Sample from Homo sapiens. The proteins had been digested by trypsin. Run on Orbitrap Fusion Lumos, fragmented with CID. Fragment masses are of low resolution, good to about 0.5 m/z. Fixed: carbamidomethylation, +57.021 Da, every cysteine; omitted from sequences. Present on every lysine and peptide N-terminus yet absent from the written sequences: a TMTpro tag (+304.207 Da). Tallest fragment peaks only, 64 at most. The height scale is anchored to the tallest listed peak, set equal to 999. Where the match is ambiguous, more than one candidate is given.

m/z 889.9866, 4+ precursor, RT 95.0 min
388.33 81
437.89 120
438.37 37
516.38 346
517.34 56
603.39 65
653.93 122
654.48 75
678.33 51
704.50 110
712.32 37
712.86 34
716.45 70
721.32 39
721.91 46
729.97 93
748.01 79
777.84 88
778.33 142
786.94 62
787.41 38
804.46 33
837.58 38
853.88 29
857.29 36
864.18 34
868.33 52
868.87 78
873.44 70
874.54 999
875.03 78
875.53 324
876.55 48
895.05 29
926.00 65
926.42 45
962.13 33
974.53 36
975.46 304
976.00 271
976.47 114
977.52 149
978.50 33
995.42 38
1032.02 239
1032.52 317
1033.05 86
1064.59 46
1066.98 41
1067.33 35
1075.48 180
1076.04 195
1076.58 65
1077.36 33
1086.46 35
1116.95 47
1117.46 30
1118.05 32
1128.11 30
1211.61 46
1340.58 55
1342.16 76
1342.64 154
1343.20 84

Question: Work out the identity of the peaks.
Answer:
777.84,y4
874.54,y5
437.89,y5^2
653.93,y6^2
704.50,y7^2
977.52,b6
1064.59,b7
1211.61,b8
975.46,b14^2
1032.02,b15^2
1075.48,b16^2
1342.64,b18^2
603.39,b3-H2O
778.33,b11-H2O^2
978.50,b6 M+1

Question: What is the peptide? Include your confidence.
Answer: TSQENISFETMYDVLSTKPVLNK (99%)

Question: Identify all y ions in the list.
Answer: y4, y5, y6 and y7.

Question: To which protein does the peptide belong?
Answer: Acid ceramidase (ASAH1, Q13510), residues 344 to 366.